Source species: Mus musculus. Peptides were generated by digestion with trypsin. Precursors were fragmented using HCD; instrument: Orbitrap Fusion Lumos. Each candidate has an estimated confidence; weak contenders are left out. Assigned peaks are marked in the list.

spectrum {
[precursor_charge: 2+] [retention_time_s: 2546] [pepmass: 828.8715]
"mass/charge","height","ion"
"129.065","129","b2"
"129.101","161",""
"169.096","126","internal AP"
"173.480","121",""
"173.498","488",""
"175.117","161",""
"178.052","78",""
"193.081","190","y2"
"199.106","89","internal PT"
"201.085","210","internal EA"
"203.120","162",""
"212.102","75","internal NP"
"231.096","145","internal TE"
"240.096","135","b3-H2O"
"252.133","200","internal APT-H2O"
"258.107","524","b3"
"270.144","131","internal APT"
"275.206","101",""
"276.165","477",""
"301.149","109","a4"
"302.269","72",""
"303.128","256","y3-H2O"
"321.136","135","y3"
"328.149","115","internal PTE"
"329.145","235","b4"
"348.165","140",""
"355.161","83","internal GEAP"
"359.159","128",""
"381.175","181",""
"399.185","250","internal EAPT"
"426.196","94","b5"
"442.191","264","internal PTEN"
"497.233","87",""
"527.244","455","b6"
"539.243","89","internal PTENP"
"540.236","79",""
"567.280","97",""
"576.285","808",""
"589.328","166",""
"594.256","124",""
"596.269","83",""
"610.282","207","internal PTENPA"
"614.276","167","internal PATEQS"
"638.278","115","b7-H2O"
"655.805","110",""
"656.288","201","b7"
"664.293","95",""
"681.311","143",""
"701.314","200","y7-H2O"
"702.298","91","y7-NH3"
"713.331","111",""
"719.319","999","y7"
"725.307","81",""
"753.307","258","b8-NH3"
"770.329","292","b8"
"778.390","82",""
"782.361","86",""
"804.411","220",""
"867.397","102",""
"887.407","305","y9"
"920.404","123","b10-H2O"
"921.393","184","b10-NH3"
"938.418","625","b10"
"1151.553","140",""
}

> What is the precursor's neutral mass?
The calculation (m/z − 1.00728) × 2 returns 1655.728 Da.

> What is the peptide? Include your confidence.
AGEAPTENPAPATEQSS, 99%